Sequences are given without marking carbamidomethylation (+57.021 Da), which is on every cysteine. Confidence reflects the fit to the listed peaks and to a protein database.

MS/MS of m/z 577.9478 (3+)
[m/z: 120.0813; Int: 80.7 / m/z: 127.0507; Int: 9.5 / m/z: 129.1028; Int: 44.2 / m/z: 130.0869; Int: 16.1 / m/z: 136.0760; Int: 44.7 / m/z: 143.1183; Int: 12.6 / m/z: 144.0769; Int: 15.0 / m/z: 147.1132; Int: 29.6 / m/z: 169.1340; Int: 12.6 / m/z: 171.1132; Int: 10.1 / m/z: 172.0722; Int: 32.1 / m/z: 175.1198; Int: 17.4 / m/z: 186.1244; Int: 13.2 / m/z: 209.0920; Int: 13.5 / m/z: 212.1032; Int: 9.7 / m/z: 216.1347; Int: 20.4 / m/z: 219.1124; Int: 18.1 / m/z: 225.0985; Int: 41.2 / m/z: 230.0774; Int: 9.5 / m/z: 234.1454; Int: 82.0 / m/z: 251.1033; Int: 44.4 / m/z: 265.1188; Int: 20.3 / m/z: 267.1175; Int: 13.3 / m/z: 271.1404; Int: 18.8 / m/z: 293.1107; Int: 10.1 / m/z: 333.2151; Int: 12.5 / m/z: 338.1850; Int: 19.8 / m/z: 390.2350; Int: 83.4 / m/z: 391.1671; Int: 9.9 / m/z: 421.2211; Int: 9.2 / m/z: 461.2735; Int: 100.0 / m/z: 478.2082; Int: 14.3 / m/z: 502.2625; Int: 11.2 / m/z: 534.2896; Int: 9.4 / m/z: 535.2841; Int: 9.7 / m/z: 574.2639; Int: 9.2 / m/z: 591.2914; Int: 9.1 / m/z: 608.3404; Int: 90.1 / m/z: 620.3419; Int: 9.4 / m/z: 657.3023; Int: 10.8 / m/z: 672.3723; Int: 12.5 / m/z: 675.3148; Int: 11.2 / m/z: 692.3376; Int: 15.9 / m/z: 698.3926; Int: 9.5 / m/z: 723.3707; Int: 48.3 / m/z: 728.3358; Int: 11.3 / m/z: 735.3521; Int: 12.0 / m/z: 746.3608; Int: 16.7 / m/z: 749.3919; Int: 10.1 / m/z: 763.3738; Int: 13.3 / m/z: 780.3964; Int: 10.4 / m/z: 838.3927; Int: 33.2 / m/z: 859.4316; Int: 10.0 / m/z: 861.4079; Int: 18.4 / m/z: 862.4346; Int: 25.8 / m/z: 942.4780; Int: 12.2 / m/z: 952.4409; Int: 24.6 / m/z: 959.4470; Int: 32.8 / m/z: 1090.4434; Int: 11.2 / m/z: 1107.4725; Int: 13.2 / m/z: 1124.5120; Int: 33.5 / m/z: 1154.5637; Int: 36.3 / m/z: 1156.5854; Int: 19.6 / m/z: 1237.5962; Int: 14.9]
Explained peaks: 147.1132 is y(1), 234.1454 is y(2), 333.2151 is y(3), 390.2350 is y(4), 461.2735 is y(5), 608.3404 is y(6), 723.3707 is y(7), 838.3927 is y(8), 952.4409 is y(9), 1237.5962 is y(12), 172.0722 is b(2), 271.1404 is b(3), 780.3964 is b(8), 1124.5120 is b(11), 129.1028 is y(1)-H2O, 130.0869 is y(1)-NH3, 216.1347 is y(2)-H2O, 478.2082 is b(5)-NH3, 591.2914 is b(6)-NH3, 692.3376 is b(7)-NH3, 763.3738 is b(8)-NH3, 1107.4725 is b(11)-NH3, 144.0769 is a(2), 219.1124 is int FA, 225.0985 is int SH, 230.0774 is int ND, 338.1850 is int SHL, 120.0813 is imm. F
Proposed sequence: NGVSHLTANDDFAGVSK
Confidence: near certain
Mods: none
Theoretical neutral mass: 1730.8224 Da
Precursor mass error: -0.5 ppm
Explained intensity: 63%
Neutral mass: 1730.822 Da

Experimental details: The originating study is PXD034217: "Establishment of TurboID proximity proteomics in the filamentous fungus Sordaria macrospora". The sample under study is from Sordaria macrospora. Experimental condition: material: mycelium; medium: Sordaria Westergaard's medium with 50 nM biotin and 40 mg/L arginine; time: 4 days growth; treatment: biotin boost 10 µM, 30 min; extract: biotin affinity purification (Strep-Tactin). The peptides result from digestion with trypsin. MS used: Q Exactive HF. Note that fragments of known charge are reported as if singly charged.